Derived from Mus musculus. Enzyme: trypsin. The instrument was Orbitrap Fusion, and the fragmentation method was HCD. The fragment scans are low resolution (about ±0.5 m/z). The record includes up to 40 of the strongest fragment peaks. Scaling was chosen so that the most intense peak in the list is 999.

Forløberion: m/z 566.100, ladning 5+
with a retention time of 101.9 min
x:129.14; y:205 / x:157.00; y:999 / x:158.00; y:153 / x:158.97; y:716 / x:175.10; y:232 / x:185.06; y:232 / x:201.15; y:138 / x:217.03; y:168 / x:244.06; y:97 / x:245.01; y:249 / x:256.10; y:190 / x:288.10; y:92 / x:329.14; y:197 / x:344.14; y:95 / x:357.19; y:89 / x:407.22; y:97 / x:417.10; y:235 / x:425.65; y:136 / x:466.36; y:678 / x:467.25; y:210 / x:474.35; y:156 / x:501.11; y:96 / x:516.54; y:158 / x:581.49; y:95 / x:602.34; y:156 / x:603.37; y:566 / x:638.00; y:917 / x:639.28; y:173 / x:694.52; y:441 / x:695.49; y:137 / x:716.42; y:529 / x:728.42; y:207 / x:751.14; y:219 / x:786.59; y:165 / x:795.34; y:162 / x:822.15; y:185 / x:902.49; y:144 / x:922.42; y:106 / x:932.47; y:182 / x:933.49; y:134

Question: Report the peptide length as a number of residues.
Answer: Residues: 27.

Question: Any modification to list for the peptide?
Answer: No modifications to list.

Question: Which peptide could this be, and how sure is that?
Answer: VKGSLDQLDEVAALIAATVHDVDHPGR [firm]

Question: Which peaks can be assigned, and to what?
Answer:
175.10 y1
329.14 y3
466.36 y4
467.25 y4+i
501.11 y14^3
516.54 y9^2
602.34 y11^2
638.00 y12^2
694.52 y13^2
716.42 b21^3
728.42 b7
751.14 y14^2
786.59 y15^2
795.34 y7
822.15 y16^2
932.47 y8
933.49 y8+i

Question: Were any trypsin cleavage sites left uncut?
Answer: 1, on the C-terminal side of K2.

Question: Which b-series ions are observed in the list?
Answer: b7 and b21.

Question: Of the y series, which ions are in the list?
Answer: y1, y3, y4, y7, y8, y9, y11, y12, y13, y14, y15 and y16.